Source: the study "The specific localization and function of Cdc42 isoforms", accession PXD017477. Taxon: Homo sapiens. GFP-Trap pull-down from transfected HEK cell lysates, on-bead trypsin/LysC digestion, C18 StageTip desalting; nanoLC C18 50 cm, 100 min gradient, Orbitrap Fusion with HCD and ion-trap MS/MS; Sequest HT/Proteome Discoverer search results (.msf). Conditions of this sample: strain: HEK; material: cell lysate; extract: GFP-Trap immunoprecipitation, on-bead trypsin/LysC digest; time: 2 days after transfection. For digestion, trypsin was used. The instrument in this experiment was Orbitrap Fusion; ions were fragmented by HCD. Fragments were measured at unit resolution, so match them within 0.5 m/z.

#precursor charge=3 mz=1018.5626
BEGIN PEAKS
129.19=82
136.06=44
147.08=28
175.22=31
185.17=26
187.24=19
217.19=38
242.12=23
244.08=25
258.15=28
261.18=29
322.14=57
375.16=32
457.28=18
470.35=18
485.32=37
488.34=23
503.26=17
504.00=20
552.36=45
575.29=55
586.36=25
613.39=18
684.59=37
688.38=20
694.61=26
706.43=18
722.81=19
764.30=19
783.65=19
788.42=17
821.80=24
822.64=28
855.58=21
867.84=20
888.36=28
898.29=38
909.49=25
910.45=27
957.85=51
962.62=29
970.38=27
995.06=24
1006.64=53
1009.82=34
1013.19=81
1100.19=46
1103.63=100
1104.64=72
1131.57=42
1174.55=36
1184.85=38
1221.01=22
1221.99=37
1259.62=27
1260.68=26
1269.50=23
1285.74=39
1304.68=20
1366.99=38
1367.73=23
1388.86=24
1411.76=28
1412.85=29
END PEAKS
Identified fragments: Imm-Y 136.06 | y1 147.08 | b2 185.17 | y2-NH3 244.08 | y2 261.18 | b3 322.14 | y3 375.16 | y4-H2O 470.35 | b4 485.32 | y4 488.34 | y5 575.29 | b5 613.39 | y6 688.38 | b11^2+ 694.61 | y13^2+ 706.43 | b12^2+ or b19^3+ 722.81 | b7 855.58 | y8 888.36 | y17^2+ 898.29 | y26^3+ 995.06 | y20^2+ 1100.19 | b9 1131.57 | y22^2+ 1221.01 | b10 1259.62 | b10 isotope 1260.68 | y24^2+ 1366.99 | y13 1411.76 | y13 isotope 1412.85
Ranking:
  ALHYKELEFQKGPTPAILESLISINNK | 99%
Molecular formula: C140H225N35O41
Theoretical neutral mass: 3052.6597 Da
Intensity explained: 40%
Cleavages seen: 17 of 26
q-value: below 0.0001
Protein match: Serine/threonine-protein kinase mTOR (MTOR, P42345)
Location: 1396-1422
Residues whose order the peaks leave open: E6-L7, E8-F9, G12-T14, P15-E19, S20-L21